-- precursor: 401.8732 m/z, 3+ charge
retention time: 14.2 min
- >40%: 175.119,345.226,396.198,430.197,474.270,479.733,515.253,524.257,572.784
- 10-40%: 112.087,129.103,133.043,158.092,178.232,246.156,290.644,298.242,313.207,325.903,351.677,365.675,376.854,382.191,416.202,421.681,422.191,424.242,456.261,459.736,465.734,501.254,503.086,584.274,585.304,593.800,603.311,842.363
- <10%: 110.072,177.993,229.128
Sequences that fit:
- RRQC(cam)EEVAR | 99%
PTMs: carbamidomethylation on C4
Theoretical neutral mass: 1202.5938 Da
Precursor mass error: +3.3 ppm
Share of listed intensity explained: 71%
Bonds covered: 7 of 8
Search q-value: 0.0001
Interpreted peaks:
175.119: y1
246.156: y2
345.226: y3
474.270: y4
603.311: y5
524.257: y8^2
313.207: b2
365.675: b5^2
430.197: b6^2
479.733: b7^2
515.253: b8^2
158.092: y1-17
229.128: y2-17
456.261: y4-18
585.304: y5-18
424.242: b3-17
584.274: b4-17
842.363: b6-17
421.681: b6-17^2
396.198: precursor-17^3
112.087: Imm-R-17
133.043: Imm-C(cam)

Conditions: The protease here was trypsin. Fragmentation by HCD; spectra measured on Orbitrap Fusion Lumos.